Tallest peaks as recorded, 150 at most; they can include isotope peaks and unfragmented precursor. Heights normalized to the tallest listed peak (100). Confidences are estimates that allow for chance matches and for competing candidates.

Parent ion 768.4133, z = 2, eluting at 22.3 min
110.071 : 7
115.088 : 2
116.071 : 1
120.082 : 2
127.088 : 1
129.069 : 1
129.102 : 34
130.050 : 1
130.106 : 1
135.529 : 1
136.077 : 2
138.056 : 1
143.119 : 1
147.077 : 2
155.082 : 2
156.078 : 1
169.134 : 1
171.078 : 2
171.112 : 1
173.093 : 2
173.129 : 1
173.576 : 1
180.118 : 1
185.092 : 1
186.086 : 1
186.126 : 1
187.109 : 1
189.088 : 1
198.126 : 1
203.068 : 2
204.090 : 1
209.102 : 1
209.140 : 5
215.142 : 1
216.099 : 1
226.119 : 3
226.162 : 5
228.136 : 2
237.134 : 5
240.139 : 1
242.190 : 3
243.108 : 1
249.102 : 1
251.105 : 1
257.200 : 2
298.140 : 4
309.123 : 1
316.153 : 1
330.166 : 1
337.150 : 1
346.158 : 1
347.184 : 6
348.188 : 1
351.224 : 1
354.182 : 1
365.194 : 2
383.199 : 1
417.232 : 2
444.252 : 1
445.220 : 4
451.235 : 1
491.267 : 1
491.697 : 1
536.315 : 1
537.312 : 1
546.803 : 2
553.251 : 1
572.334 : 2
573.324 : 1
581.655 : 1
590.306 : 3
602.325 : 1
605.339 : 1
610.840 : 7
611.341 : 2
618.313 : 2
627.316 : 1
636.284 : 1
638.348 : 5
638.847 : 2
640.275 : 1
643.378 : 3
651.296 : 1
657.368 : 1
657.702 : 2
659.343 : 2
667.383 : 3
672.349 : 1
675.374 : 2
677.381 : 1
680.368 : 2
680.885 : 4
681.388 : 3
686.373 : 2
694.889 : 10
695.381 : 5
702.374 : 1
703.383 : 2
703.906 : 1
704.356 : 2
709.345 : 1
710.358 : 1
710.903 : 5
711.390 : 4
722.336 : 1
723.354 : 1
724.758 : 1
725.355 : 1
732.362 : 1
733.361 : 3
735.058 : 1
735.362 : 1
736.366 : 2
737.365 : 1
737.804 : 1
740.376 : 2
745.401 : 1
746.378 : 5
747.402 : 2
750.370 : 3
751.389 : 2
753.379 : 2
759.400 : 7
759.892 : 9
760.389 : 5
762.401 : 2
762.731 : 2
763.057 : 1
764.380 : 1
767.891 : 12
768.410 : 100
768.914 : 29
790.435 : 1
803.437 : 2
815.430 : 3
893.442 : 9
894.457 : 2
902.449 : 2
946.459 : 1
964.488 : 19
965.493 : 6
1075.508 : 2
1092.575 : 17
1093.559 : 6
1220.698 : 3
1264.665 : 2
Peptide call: DSLKKAFSRQNIE
Confidence: 99%
Competing matches: nothing close
Modifications: none
Formula: C66H110N20O22
Calculated monoisotopic mass: 1534.8104 Da
Share of listed intensity explained: 53%
Cleavages seen: 10 of 12
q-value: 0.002
Taxon: Homo sapiens
Neutral mass: 1534.812 Da
Peak assignments: precursor++ (768.410) | precursor++ iso1 (768.914) | y8 (964.488) | y9 (1092.575) | b12++ (694.889) | precursor-NH3++ (759.892) | y7 (893.442) | precursor-H2O++ (759.400) | y10++ (610.840) | y8 iso1 (965.493) | y12++ (710.903) | b11++ (638.348) | y6 (746.378) | precursor-NH3++ iso1 (760.389) | b3-H2O (298.140) | b6 (643.378) | y10 (1220.698) | y11++ (667.383) | b2 (203.068) | b5 (572.334) | b11++ iso1 (638.847) | Imm-F (120.082) | y10++ iso1 (611.341) | b12-NH3++ (686.373) | y9++ (546.803) | y5 (659.343) | b7 (790.435) | y8-H2O (946.459) | y12-NH3++ (702.374) | y1-H2O (130.050) | y10-NH3++ (602.325) | b4 (444.252) | b3 (316.153)

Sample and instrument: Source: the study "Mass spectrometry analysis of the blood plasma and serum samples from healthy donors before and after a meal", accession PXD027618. organism=Homo sapiens. Experimental condition: material: blood serum; clinical group: healthy; extract: endogenous peptides (below 10 kDa ultrafiltrate, C18 desalted). No protease was used to prepare these peptides. The mass spectrometer used for acquisition was Q Exactive HF.